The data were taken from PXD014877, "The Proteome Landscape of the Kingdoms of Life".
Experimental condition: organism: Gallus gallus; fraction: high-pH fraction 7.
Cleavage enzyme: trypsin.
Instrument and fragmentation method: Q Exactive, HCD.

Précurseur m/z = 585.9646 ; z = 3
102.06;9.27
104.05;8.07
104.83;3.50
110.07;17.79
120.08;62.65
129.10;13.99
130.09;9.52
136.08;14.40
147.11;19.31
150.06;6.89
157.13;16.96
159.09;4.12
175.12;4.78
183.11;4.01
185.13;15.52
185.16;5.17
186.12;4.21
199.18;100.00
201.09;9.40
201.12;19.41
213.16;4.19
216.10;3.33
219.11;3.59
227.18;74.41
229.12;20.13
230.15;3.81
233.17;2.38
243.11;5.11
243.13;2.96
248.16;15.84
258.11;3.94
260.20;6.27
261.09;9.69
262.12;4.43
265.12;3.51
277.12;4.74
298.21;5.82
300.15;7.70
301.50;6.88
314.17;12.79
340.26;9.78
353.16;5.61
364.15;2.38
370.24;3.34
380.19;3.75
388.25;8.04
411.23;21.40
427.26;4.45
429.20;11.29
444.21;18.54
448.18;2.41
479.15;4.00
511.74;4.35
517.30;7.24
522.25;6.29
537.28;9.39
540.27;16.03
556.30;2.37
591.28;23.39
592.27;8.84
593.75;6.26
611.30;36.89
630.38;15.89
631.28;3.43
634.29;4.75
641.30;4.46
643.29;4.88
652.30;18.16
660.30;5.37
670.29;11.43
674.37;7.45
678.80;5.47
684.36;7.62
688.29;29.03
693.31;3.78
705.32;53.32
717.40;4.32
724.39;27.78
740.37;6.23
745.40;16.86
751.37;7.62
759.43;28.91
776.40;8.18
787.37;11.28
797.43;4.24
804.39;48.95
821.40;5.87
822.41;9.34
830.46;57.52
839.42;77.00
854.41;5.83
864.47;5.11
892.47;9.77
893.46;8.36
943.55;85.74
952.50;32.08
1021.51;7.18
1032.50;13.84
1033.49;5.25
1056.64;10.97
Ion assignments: 147.11: y1 +K, 248.16: y2 +T, 411.23: y3 +Y, 540.27: y4 +E, 611.30: y5 +A, 724.39: y6 +L, 839.42: y7 +D, 952.50: y8 +L, 444.21: b4, 591.28: b5 +F, 705.32: b6 +N, 353.16: b6^2, 804.39: b7 +V, 1032.50: b9 +LD, 129.10: y1-H2O, 130.09: y1-NH3, 522.25: y4-H2O, 821.40: y7-H2O, 688.29: b6-NH3, 230.15: a2, 776.40: a7, 314.17: internal LAE, 364.15: internal AEY, 429.20: internal DLAE, 448.18: internal DAFN, 102.06: immonium E, 120.08: immonium F, 136.08: immonium Y
Potential peptides:
1) KEDAFNVLDLAEYTK [0.99]
PTMs: none
Precursor mass error: -0.4 ppm
Matched intensity: 42%
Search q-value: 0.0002
Measured neutral mass: 1754.872 Da
Further peaks fit a co-eluting peptide: ILLAELEQLK, charge 2, m/z 585.36; its peaks: 227.18: b2, 260.20: y2, 340.26: b3, 388.25: y3, 517.30: y4, 630.38: y5, 759.43: y6, 830.46: y7, 943.55: y8